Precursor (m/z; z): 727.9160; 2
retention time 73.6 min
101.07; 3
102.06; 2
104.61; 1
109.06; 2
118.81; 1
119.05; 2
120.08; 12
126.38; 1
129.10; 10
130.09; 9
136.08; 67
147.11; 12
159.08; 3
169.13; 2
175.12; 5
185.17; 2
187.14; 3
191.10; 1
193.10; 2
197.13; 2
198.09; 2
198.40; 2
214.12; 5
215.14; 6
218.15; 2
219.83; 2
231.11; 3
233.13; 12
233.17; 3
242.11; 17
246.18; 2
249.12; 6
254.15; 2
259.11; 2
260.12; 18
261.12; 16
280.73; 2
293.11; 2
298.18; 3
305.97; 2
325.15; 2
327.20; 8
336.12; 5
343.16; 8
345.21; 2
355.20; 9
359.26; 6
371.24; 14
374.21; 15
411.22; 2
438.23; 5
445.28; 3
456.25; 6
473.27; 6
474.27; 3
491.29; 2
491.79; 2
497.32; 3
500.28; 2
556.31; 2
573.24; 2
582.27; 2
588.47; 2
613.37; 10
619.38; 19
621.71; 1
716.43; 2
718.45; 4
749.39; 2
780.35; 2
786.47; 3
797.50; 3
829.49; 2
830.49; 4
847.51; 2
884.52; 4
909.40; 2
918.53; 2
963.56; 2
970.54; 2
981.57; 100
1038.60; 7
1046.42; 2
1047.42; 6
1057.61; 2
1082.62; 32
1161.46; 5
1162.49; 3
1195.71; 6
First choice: TGTITPSAILEPVR [high, 99%]
Elemental formula: C64H111N17O21
Error: +2.3 ppm
Backbone bonds with an ion: 10 of 13
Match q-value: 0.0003
Protein: DNA ligase (ligA, Q180F3)
Protein positions: 327-340
Taxon: Clostridioides difficile
Measured neutral mass: 1453.817 Da
Peaks accounted for: 102.06 -> E immonium, 159.08 -> b2, 175.12 -> y1, 242.11 -> b3-H2O, 260.12 -> b3, 355.20 -> b4-H2O, 371.24 -> y3, 456.25 -> b5-H2O, 491.29 -> y9++, 491.79 -> y9++ isotope, 500.28 -> y4, 613.37 -> y5, 797.50 -> y7, 884.52 -> y8, 963.56 -> y9-H2O, 981.57 -> y9, 1082.62 -> y10, 1195.71 -> y11

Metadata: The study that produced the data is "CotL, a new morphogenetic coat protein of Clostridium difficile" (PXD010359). The sample was prepared from Clostridioides difficile 630. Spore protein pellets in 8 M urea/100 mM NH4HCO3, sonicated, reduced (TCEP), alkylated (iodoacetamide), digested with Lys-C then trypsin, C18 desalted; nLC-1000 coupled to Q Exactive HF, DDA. The protein sample was treated with trypsin for digestion. How were the spectra acquired? On Q Exactive HF, using HCD.